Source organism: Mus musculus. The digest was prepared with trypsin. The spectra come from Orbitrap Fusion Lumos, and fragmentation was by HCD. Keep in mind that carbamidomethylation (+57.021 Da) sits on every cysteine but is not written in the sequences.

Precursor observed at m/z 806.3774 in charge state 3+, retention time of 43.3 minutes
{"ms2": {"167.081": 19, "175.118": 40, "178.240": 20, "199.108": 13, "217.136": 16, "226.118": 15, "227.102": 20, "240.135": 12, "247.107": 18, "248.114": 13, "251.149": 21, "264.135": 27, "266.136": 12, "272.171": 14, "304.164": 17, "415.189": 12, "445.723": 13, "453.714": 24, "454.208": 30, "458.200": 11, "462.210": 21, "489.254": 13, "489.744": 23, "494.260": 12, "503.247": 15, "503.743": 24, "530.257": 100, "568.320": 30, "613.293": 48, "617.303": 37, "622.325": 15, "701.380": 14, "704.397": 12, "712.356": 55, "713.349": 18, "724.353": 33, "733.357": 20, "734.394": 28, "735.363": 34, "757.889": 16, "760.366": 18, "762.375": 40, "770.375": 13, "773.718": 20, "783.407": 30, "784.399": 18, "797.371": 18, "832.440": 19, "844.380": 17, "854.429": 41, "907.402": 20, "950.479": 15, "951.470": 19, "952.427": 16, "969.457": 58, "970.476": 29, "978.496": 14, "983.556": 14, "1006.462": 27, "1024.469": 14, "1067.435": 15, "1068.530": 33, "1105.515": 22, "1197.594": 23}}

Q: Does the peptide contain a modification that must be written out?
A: Yes, it is modified: phosphorylation on T17.

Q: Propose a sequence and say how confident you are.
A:
  QYTSIHHGVVEVDAAVT[+79.9663]PEER, 99%

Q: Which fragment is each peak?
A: 175.118: y1, 199.108: internal PE-CO, 227.102: internal PE, 251.149: internal IH, 264.135: a2, 304.164: y2, 415.189: y3-H2O, 453.714: b8-H2O^2, 454.208: b8-NH3^2, 503.247: b9-H2O^2, 503.743: b9-NH3^2, 530.257: y4, 613.293: y5-H3PO4, 617.303: b11-H2O^2, 724.353: b13-H2O^2, 733.357: b13^2, 760.366: b14-NH3^2, 773.718: p-H3PO4^3, 783.407: y7-H3PO4, 844.380: y15^2, 854.429: y8-H3PO4, 907.402: b8-NH3, 952.427: y8, 969.457: y17^2, 1006.462: b9-NH3, 1067.435: y9, 1068.530: y10-H3PO4, 1197.594: y11-H3PO4

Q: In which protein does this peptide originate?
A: Amyloid-beta precursor protein (App, P12023), residues 727 to 747.

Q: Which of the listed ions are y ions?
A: y1, y2, y4, y8, y9, y15 and y17.